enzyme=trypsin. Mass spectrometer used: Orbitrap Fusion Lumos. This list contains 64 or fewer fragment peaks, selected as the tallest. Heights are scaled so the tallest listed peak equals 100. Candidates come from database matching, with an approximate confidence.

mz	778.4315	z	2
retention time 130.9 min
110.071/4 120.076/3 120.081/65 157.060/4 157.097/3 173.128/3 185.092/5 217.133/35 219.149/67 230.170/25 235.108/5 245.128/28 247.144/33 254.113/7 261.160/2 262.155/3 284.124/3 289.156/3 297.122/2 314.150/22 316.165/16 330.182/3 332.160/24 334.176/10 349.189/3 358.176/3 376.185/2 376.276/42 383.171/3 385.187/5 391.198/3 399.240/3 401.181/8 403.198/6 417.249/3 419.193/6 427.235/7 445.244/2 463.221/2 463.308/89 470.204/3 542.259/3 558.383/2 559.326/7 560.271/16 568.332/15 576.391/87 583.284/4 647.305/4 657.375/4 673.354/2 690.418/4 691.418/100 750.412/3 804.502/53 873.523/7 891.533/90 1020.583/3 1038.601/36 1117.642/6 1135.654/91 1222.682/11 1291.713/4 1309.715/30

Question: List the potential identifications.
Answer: FVSSPFSLDLSK(+229.16) (99%)

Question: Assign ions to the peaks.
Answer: 120.081 imm F, 157.097 internal-SP-CO, 185.092 internal-SP, 217.133 internal-PF-CO, 219.149 a2, 230.170 whole tag, 235.108 internal-FS, 245.128 internal-PF, 247.144 b2, 314.150 internal-SPF-H2O, 316.165 b3-H2O, 332.160 internal-SPF, 334.176 b3, 376.276 y1, 403.198 b4-H2O, 419.193 internal-SSPF, 445.244 internal-PFSL, 463.221 internal-FSLD, 463.308 y2, 558.383 y3-H2O, 559.326 y8-H2O(2+), 560.271 internal-PFSLD, 568.332 y8(2+), 576.391 y3, 673.354 internal-PFSLDL, 691.418 y4, 804.502 y5, 873.523 y6-H2O, 891.533 y6, 1020.583 y7-H2O, 1038.601 y7, 1117.642 y8-H2O, 1135.654 y8, 1222.682 y9, 1291.713 y10-H2O, 1309.715 y10

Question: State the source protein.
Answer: C4a anaphylatoxin (A0ABI7YU38), residues 467 to 478.

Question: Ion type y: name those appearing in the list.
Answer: y1, y2, y3, y4, y5, y6, y7, y8, y9 and y10.

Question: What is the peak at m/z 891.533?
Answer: m/z 891.533 = y6; the last 6 residues (SLDLSK), charge 1+.